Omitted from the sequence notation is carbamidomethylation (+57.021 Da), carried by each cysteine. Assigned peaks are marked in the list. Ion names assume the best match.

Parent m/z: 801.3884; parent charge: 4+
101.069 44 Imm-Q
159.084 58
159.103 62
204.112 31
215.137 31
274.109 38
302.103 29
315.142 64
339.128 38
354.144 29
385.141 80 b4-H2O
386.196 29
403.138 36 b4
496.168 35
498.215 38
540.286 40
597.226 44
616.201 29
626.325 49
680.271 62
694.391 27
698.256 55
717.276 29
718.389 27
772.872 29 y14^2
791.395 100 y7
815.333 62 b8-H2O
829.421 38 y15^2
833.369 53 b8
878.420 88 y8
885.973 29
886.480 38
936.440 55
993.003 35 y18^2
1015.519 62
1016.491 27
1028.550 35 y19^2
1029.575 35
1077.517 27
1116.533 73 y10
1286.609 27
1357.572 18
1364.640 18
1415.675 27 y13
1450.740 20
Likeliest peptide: ETGDETTVWQALTLLEEGLTHSPSNAQFK (0.90)
Molecular formula: C140H216N36O50
Calculated mass: 3201.5466 Da
Share of listed intensity explained: 37%
Source protein: N-alpha-acetyltransferase 25, NatB auxiliary subunit (NAA25, Q14CX7)
Protein positions: 481-509
Species: Homo sapiens
Measured neutral mass: 3201.524 Da
Stretches of unproven order: E1-D4, E5-V8, W9-Q10, L12-L14, E17-L19, T20-H21, P23-K29

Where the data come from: The sample analysed here came from Homo sapiens. The protease used was trypsin. Acquisition was done on TripleTOF 5600.